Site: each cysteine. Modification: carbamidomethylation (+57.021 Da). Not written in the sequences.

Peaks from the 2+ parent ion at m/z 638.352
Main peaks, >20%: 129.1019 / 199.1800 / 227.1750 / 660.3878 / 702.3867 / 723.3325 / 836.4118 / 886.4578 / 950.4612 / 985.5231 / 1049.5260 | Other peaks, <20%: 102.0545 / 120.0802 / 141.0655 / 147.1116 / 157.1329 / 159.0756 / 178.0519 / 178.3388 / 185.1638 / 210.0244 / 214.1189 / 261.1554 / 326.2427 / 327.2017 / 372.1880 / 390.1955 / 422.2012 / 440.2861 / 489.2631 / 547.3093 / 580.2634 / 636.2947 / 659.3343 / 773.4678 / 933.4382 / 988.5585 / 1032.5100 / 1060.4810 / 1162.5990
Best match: ILVNLSM(+15.99)VENK [0.99]
Mods: oxidation on M7 | Monoisotopic mass: 1274.6904 Da | Intensity explained: 76% | Bonds covered: 10 of 10 | Source protein: Kita-kyushu lung cancer antigen 1 (CT83, Q5H943) | Residues: 80-90 | Species: Homo sapiens | Residues the ladder does not order: none
Peak annotations: 102.0545 is immonium E | 129.1019 is y1-H2O | 147.1116 is y1 | 199.1800 is a2 | 214.1189 is internal-VN | 227.1750 is b2 | 261.1554 is y2 | 326.2427 is b3 | 327.2017 is internal-LVN | 372.1880 is y3-H2O | 390.1955 is y3 | 440.2861 is b4 | 489.2631 is y4 | 636.2947 is y5 | 659.3343 is y6-CH4SO | 723.3325 is y6 | 836.4118 is y7 | 886.4578 is y8-CH4SO | 933.4382 is y8-NH3 | 950.4612 is y8 | 985.5231 is y9-CH4SO | 1032.5100 is y9-NH3 | 1049.5260 is y9 | 1162.5990 is y10

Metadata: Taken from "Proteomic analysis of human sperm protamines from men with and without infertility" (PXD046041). Biological source: Homo sapiens. Sample conditions: material: sperm; extract: acid-extracted protamines, gel bands of protamine 1 and 2. Protease: trypsin. Instrument = Orbitrap Fusion Lumos.